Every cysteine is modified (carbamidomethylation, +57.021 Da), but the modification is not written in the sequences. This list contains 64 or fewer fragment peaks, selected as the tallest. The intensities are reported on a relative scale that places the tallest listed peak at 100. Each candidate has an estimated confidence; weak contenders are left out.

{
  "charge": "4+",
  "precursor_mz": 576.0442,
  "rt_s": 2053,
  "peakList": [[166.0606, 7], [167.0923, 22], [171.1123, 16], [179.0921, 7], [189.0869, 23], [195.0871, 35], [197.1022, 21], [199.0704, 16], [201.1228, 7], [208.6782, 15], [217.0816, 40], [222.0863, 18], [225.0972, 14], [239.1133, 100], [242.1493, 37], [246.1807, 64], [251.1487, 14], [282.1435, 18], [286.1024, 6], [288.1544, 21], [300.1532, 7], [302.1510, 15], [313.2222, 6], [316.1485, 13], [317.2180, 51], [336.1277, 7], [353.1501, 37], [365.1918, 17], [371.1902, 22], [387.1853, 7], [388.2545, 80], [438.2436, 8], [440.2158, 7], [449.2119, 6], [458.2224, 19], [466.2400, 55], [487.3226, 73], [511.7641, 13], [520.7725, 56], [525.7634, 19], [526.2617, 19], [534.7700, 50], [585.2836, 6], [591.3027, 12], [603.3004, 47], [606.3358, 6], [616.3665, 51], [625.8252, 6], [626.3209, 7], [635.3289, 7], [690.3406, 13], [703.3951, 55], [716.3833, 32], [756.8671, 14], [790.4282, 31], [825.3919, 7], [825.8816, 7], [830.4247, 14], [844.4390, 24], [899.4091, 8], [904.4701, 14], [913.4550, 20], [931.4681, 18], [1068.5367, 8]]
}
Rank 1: THNLHIQSHISENSSEVAAVK, probability 99%
Mods: none | Precursor mass error: -1.4 ppm | Explained intensity: 78% | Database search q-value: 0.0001 | From protein: Guanine deaminase (GDA, A0ABI7ZYE9) | Residues whose order the peaks leave open: T1-H2, N3-L4, I10-E12, V20-K21
Interpreted peaks:
171.1123 → int VA
189.0869 → int SE-28
197.1022 → int SH-28
199.0704 → int SE-18
201.1228 → int IS
217.0816 → int SE
225.0972 → int SH
239.1133 → b2
242.1493 → int IQ
246.1807 → y2
251.1487 → int LH
282.1435 → int EVA-18
300.1532 → int EVA
302.1510 → b5(2+)
316.1485 → int SEV
317.2180 → y3
336.1277 → b3-17
365.1918 → int HNL
371.1902 → int EVAA
387.1853 → int SEVA
388.2545 → y4
438.2436 → a4
449.2119 → b4-17
466.2400 → b4
487.3226 → y5
525.7634 → b9-18(2+)
526.2617 → b9-17(2+)
534.7700 → b9(2+)
585.2836 → b5-18
603.3004 → b5
616.3665 → y6
625.8252 → b11-18(2+)
626.3209 → b11-17(2+)
690.3406 → b12-18(2+)
703.3951 → y7
716.3833 → b6
790.4282 → y8
844.4390 → b7
899.4091 → b16-17(2+)
904.4701 → y9
913.4550 → b8-18
931.4681 → b8
1068.5367 → b9

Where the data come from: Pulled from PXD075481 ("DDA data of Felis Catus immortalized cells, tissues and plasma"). The sample was prepared from Felis catus. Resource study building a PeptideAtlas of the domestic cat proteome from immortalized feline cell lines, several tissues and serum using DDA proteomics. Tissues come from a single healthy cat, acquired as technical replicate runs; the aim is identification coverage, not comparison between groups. Sample conditions: material: brain tissue; health: healthy. Protease used: trypsin. For these measurements the instrument was Q Exactive HF and fragmentation was done by HCD.